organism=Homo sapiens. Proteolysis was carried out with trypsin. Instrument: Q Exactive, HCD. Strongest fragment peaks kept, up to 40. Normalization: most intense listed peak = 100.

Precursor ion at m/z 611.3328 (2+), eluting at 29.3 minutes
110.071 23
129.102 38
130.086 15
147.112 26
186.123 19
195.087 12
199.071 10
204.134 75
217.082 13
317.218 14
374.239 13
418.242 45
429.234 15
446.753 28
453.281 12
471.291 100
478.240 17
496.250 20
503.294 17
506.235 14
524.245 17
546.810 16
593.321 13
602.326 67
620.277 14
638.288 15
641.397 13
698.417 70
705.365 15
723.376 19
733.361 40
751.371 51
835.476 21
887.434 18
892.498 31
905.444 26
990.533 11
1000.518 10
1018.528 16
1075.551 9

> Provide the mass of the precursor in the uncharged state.
1220.651 Da, the result of (m/z minus 1.00728) times 2.

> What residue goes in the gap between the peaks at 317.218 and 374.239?
It works out to 57.021, which fits glycine (G) (residue mass 57.021).

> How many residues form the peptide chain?
13 residues in total.

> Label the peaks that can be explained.
147.11: y1+; 204.13: y2+; 317.22: y3+; 374.24: y4+; 471.29: y5+; 641.40: y7+; 698.42: y8+; 835.48: y9+; 418.24: y9++; 892.50: y10+; 446.75: y10++; 503.29: y11++; 546.81: y12++; 217.08: b2+; 524.25: b5+; 638.29: b7+; 751.37: b8+; 905.44: b10+; 1018.53: b11+; 1075.55: b12+; 129.10: y1-H2O+; 130.09: y1-NH3+; 186.12: y2-H2O+; 199.07: b2-H2O+; 506.24: b5-H2O+; 620.28: b7-H2O+; 733.36: b8-H2O+; 887.43: b10-H2O+; 1000.52: b11-H2O+; 496.25: a5+; 723.38: a8+; 990.53: a11+; 602.33: precursor-H2O++; 195.09: int. GH; 110.07: H immonium

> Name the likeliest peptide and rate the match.
ESLGHGGLPGLGK
ID confidence: 0.99

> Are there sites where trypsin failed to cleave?
Missed sites: 0.

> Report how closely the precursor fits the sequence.
Computed m/z 611.3329, giving -0.2 ppm error.

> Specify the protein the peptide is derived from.
Myosin light chain kinase 3 (MYLK3, Q32MK0), residues 7 to 19.

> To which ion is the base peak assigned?
m/z 471.291 is identified as y5+, representing the last 5 residues (PGLGK), charge 1+.